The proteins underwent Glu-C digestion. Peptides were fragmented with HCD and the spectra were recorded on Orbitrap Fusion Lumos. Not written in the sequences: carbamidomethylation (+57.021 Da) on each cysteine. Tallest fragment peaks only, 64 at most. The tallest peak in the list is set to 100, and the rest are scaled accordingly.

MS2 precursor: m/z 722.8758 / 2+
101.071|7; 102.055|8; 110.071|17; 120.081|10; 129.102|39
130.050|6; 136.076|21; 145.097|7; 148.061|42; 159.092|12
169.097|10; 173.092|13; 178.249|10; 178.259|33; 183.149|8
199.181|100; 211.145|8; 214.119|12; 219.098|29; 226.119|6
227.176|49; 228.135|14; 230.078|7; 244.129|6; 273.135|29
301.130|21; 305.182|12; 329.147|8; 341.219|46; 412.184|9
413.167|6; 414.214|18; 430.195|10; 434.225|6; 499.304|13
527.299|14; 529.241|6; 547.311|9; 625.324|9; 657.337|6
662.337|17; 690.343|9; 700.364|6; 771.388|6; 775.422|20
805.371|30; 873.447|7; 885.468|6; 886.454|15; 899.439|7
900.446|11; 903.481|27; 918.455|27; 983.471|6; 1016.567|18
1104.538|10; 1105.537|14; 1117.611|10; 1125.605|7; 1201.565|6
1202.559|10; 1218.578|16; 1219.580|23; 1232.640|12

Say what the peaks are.
y1 +E at 148.06 | y2 +A at 219.10 | y6 at 690.34 | y7 +D at 805.37 | y8 +L at 918.46 | y9 +W at 1104.54 | y10 +N at 1218.58 | b2 +II at 227.18 | b3 +N at 341.22 | b4 +W at 527.30 | b9 at 1125.61 | y1-H2O at 130.05 | y4-H2O at 430.20 | y8-H2O at 900.45 | a2 at 199.18 | a4 at 499.30 | internal TA-CO at 145.10 | internal TA at 173.09 | internal IN at 228.14 | internal DK at 244.13 | internal NW-CO at 273.14 | internal NW at 301.13 | internal INW at 414.21 | internal NWLD at 529.24 | Imm-Q at 101.07 | Imm-E at 102.06 | Imm-W at 159.09 | y9 isotope at 1105.54 | y10 isotope at 1219.58

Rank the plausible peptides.
IINWLDKNQTAE (confidence 99%)

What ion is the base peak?
The signal at m/z 199.181 corresponds to a2, namely the first 2 residues (II), charge 1+, minus CO.